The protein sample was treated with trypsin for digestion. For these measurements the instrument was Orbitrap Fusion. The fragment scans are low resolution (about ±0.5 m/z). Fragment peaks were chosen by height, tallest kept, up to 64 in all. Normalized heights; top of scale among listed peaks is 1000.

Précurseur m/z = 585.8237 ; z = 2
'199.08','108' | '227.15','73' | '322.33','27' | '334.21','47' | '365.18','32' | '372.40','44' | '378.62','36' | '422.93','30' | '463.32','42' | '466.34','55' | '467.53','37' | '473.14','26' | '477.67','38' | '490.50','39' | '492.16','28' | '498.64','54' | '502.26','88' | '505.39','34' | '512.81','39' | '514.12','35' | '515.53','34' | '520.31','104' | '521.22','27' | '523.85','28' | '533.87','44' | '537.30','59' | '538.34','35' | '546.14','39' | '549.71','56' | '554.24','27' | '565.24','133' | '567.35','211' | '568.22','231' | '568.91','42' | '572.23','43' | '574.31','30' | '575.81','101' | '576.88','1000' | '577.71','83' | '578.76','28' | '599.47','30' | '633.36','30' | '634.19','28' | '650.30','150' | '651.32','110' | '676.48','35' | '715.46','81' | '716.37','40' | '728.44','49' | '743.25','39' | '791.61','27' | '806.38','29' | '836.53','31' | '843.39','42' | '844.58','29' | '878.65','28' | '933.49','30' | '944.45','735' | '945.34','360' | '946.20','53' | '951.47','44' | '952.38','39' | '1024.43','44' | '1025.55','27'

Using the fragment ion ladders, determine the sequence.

The precursor, m/z 585.8237 with charge state 2+, has neutral mass 1169.633 Da.

The y ladder begins at 19.018 (water plus a proton) and is read from the C-terminus:
y(n) 365.18: +346.16 = perhaps C(+57.02) + W (order unknown)
y(n) 466.34: +101.16 = T
y(n) 565.24: +98.90 = V
y(n) 728.44: +163.20 = Y
y(n) 843.39: +114.95 = D
y(n) 944.45: +101.06 = T
How far from the last y ion to MH+? 226.19 = perhaps E + P, or L/I + L/I (order unknown)

b ions in order from the N-terminus, measured from a proton (1.007):
b2 227.15: +226.14 = perhaps E + P, or L/I + L/I (order unknown)
b(n) 806.38: +579.23 = residues not identified by this step
b(n) 1024.43: +218.05 = perhaps A + F, or A + M(+15.99), or M + S (order unknown)
Last b ion to whole peptide (MH+, less water): 128.20 = K/Q

What the steps support is <226.14>TDYVT<218.05>(K/Q); they leave the rest open.

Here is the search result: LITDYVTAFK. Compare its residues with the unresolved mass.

226.14 Da is LI, whose residues add up to 226.168.
218.05 Da is AF, whose residues add up to 218.106.
Whole peptide: calculated 1169.633 Da, measured 1169.633.

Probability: 99%
Fragment matches:
m/z 365.18: y3 +AFK
m/z 466.34: y4 +T
m/z 565.24: y5 +V
m/z 728.44: y6 +Y
m/z 843.39: y7 +D
m/z 944.45: y8 +T
m/z 227.15: b2 +LI
m/z 806.38: b7
m/z 1024.43: b9 +AF
m/z 520.31: y9-H2O++
m/z 199.08: a2
m/z 576.88: precursor-H2O++
m/z 844.58: y7 13C
m/z 945.34: y8 13C
m/z 1025.55: b9 13C